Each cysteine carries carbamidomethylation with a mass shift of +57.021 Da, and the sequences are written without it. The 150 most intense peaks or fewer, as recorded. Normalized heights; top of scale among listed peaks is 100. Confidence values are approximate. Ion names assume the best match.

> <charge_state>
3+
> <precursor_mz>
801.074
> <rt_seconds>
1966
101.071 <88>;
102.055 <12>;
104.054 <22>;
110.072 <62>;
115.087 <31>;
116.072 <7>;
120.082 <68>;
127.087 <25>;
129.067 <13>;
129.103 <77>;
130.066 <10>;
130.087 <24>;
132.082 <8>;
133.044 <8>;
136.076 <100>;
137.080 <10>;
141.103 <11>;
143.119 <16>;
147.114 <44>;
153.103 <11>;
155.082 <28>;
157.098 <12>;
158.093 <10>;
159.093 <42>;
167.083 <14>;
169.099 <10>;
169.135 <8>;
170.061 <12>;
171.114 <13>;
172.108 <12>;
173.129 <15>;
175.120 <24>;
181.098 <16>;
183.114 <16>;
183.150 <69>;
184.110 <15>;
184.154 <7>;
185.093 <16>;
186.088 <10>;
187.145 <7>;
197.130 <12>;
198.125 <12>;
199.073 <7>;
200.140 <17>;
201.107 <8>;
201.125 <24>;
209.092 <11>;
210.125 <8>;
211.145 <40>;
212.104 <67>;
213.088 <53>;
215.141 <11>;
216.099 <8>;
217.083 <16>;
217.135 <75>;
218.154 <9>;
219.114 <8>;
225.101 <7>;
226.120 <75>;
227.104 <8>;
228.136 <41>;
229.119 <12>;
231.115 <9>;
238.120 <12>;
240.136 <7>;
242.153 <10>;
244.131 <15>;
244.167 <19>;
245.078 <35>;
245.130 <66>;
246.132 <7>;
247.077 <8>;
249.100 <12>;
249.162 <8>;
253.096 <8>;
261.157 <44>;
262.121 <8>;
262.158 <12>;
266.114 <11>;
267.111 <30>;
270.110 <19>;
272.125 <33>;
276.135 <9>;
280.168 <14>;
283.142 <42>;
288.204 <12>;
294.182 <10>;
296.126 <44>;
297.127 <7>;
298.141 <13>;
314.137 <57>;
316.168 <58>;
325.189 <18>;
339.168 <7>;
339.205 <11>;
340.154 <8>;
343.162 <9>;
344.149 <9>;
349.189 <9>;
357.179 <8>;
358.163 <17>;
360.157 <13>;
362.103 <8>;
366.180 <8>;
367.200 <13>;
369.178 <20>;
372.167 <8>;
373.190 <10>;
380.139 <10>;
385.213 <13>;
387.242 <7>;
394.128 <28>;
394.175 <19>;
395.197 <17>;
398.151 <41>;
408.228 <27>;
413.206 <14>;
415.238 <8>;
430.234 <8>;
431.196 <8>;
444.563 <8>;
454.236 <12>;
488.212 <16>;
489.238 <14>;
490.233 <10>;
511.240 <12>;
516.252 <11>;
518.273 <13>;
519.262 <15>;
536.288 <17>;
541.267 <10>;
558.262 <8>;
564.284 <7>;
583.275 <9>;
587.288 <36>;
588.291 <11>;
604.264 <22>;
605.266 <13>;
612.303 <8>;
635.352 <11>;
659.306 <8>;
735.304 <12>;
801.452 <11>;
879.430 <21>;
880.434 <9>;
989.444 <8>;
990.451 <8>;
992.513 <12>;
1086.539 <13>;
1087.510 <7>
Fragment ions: 147.114 y1, 261.157 y2, 408.228 y3, 536.288 y4, 635.352 y5, 879.430 y7, 992.513 y8, 157.098 b2, 272.125 b3, 369.178 b4, 516.252 b5, 587.288 b6, 130.087 y1-NH3, 518.273 y4-H2O, 519.262 y4-NH3, 129.103 a2, 244.131 a3, 101.071 Imm-Q, 102.055 Imm-E, 120.082 Imm-F, 262.158 y2 M+1, 588.291 b6 M+1, 880.434 y7 M+1
Candidate sequences:
1. VGDPFAPDTVQGPQIDEVQFNK: near certain, 99%
Matched intensity: 22%
Cleavages seen: 12 of 21
Measured neutral mass: 2400.200 Da
Order not fixed by the main ion series: V1-G2, P7-Q14, D16-E17

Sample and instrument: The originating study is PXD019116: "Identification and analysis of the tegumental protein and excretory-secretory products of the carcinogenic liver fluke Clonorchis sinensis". The study covers Rattus norvegicus and Clonorchis sinensis. Proteins in urea lysis buffer were acetone precipitated, reduced, alkylated and trypsin digested, then desalted on Strata X SPE. NanoLC (EASY-nLC 1000, C18) coupled to an LTQ Orbitrap Elite, data-dependent top-20 HCD. Recorded for this sample: time: adult stage. The peptides result from digestion with trypsin. Recorded on LTQ Orbitrap Elite.